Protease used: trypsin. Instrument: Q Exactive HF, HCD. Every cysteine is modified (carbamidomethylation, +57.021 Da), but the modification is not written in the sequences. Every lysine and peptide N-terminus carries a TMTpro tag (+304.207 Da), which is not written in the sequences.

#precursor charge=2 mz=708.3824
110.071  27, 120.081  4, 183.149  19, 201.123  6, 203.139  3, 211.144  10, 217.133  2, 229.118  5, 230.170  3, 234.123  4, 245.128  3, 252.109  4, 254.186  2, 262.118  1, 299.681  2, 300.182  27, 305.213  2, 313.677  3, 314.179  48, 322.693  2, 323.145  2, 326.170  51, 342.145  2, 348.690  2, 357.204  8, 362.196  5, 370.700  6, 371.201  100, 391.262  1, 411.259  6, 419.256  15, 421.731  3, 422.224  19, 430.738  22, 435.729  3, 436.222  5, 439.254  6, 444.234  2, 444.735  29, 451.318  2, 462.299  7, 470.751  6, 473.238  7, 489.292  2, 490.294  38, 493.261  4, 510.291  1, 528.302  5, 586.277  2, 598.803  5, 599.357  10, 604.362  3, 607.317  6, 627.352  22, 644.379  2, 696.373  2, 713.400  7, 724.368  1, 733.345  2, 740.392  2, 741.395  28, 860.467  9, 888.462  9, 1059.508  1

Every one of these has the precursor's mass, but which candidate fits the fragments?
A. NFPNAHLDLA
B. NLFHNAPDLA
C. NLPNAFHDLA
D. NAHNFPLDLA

Answer: D

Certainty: 99%
Peak annotations:
* 203.139 = y2
* 528.302 = y5
* 419.256 = b1
* 490.294 = b2
* 627.352 = b3
* 741.395 = b4
* 888.462 = b5
* 444.735 = b5++
* 493.261 = b6++
* 607.317 = b8++
* 510.291 = y5-H2O
* 724.368 = b4-NH3
* 435.729 = b5-H2O++
* 436.222 = b5-NH3++
* 598.803 = b8-NH3++
* 391.262 = a1
* 462.299 = a2
* 599.357 = a3
* 713.400 = a4
* 860.467 = a5
* 323.145 = internal AHN
* 326.170 = internal PLD
* 439.254 = internal PLDL
* 473.238 = internal FPLD
* 110.071 = immonium H
* 120.081 = immonium F
* 305.213 = whole tag